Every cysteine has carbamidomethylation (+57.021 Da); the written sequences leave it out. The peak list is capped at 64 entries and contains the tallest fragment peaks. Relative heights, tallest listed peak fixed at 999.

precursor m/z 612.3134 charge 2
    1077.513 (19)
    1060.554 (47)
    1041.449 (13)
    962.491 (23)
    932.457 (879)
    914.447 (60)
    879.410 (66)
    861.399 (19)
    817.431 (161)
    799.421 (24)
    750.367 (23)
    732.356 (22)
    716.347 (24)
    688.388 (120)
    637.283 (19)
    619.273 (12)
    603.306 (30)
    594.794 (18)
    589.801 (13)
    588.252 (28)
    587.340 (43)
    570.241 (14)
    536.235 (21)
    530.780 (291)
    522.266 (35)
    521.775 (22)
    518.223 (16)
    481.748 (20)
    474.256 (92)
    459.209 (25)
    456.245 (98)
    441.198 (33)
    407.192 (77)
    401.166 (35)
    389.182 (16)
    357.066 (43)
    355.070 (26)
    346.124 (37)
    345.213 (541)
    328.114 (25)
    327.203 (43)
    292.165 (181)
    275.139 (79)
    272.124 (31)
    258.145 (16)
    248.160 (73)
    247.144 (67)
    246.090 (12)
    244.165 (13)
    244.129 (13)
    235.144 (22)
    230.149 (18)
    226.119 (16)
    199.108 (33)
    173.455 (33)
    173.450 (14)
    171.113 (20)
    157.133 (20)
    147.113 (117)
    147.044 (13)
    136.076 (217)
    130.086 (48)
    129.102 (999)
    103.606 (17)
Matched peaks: y1 +K = 147.113, y2 +T = 248.160, y3 +P = 345.213, y4 +E = 474.256, y5 +I = 587.340, y6 +T = 688.388, y7 +E = 817.431, y8 +D = 932.457, y9 +K = 1060.554, y9++ = 530.780, b2 +YK = 292.165, b3 +D = 407.192, b4 +E = 536.235, b5 +T = 637.283, b6 +I = 750.367, b7 +E = 879.410, b9 +PT = 1077.513, y1-H2O = 129.102, y1-NH3 = 130.086, y2-H2O = 230.149, y3-H2O = 327.203, y4-H2O = 456.245, y7-H2O = 799.421, y8-H2O = 914.447, y9-H2O++ = 521.775, y9-NH3++ = 522.266, b2-NH3 = 275.139, b3-H2O = 389.182, b4-H2O = 518.223, b5-H2O = 619.273, b6-H2O = 732.356, b7-H2O = 861.399, parent-H2O++ = 603.306, internal PT-CO = 171.113, internal PT = 199.108, internal KD = 244.129, internal DET-H2O = 328.114, internal DET = 346.124, internal DETI = 459.209, immonium Y = 136.076
Peptide: YKDETIEPTK
ID confidence: 0.99
Mods: none; Calculated monoisotopic mass: 1222.6081 Da; Mass error: +3.4 ppm; Intensity explained: 89%; Cleavages seen: 9 of 9; Protein's organism: Sulfurospirillum multivorans; Neutral mass: 1222.612 Da; Order not shown by the fragments: none

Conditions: Species listed for the study: Sulfurospirillum multivorans and Sulfurospirillum cavolei NBRC 109482. Protease used: trypsin. Acquired on Orbitrap Fusion with HCD.